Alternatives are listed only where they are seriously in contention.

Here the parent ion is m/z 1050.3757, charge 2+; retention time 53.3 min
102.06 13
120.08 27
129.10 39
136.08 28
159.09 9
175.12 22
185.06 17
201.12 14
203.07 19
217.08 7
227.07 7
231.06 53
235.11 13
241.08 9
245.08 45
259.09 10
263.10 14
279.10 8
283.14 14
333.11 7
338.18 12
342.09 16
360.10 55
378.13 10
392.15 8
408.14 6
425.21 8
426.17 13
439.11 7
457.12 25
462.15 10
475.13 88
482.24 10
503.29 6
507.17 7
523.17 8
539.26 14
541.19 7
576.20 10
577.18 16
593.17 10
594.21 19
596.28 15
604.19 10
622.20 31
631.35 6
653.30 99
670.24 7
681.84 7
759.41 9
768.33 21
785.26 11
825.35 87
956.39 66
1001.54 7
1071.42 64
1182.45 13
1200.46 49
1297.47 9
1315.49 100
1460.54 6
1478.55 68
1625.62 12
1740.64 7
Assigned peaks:
- y1, 175.12
- y2, 338.18
- y3, 425.21
- y4, 482.24
- y5, 539.26
- y6, 596.28
- y7, 653.30
- y8, 768.33
- y9, 825.35
- y10, 956.39
- y11, 1071.42
- y12, 1200.46
- y13, 1315.49
- y14, 1478.55
- y15, 1625.62
- y16, 1740.64
- b2, 231.06
- b3, 360.10
- b4, 475.13
- b5, 622.20
- b6, 785.26
- y12-18, 1182.45
- y13-18, 1297.47
- y14-18, 1460.54
- b3-18, 342.09
- b4-18, 457.12
- b5-18, 604.19
- a2, 203.07
- a5, 594.21
- int DE-28, 217.08
- int DE-18, 227.07
- int DF-28, 235.11
- int DE, 245.08
- int DF, 263.10
- int YD, 279.10
- int EDF, 392.15
- int YDE, 408.14
- int DFY, 426.17
- int DEDF, 507.17
- int YDED, 523.17
- int DFYD, 541.19
- immonium E, 102.06
- immonium F, 120.08
- immonium Y, 136.08
Peptide: DDEDFYDEDMGDGGGGSYR
Assignment confidence: 99%
PTMs: none | Monoisotopic mass: 2098.7334 Da | Mass error: +1.6 ppm | Share of listed intensity explained: 84% | Bonds covered: 17 of 18 | Protein match: Zinc finger CCCH domain-containing protein 4 (ZC3H4, Q9UPT8) | Species: Homo sapiens | Measured neutral mass: 2098.737 Da

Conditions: Taxonomy: Homo sapiens. The sample: material: bladder tissue; method: LC-MS/MS, Q Exactive HF. Which fragmentation method? HCD.